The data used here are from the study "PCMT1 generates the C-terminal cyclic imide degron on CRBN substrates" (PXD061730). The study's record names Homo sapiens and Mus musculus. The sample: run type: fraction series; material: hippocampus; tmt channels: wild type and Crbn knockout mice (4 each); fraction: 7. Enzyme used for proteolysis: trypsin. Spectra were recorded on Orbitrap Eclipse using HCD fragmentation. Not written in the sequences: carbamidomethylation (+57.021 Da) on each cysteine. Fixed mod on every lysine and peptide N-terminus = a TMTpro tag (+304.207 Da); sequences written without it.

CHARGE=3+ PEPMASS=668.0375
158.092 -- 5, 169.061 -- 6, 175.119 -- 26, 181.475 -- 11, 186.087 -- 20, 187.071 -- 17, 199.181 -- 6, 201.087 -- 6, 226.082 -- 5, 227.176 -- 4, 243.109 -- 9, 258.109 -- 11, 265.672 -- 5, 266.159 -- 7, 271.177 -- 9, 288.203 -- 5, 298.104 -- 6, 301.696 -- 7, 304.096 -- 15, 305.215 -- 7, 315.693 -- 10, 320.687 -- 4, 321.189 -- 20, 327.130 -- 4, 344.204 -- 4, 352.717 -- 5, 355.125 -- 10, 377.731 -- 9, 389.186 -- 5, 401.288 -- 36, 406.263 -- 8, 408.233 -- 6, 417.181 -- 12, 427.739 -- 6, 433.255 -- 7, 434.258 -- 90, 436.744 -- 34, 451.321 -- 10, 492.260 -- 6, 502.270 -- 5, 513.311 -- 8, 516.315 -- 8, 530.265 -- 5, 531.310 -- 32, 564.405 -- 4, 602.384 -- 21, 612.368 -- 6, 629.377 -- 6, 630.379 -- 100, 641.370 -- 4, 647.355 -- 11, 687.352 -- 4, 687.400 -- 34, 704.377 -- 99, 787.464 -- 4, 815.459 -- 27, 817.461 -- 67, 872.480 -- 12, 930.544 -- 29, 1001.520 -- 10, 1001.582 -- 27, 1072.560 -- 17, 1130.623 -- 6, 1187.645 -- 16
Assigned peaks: 175.12 y1; 288.20 y2; 401.29 y3; 516.32 y4; 647.36 y5; 704.38 y6; 817.46 y7; 930.54 y8; 1001.58 y9; 1130.62 y10; 1187.65 y11; 434.26 b1; 531.31 b2; 630.38 b3; 687.40 b4; 815.46 b5; 872.48 b6; 1001.52 b7; 1072.56 b8; 158.09 y1-NH3; 271.18 y2-NH3; 687.35 y6-NH3; 612.37 b3-H2O; 406.26 a1; 602.38 a3; 787.46 a5; 169.06 internal GE-H2O; 186.09 internal GQ; 187.07 internal GE; 199.18 internal LL-CO; 201.09 internal EA; 227.18 internal LL; 243.11 internal GQG; 258.11 internal GEA; 304.10 internal GMD; 417.18 internal LGMD; 305.22 intact tag
Assignment: EPVGQGEALLGMDLLR, 0.99
Mods: only the fixed ones | Elemental formula: C81[13C]7H149N21[15N]2O27S | Calculated monoisotopic mass: 2001.0890 Da | Precursor error: +0.9 ppm | Bonds covered: 15 of 15 | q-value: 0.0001 | Stretches of unproven order: none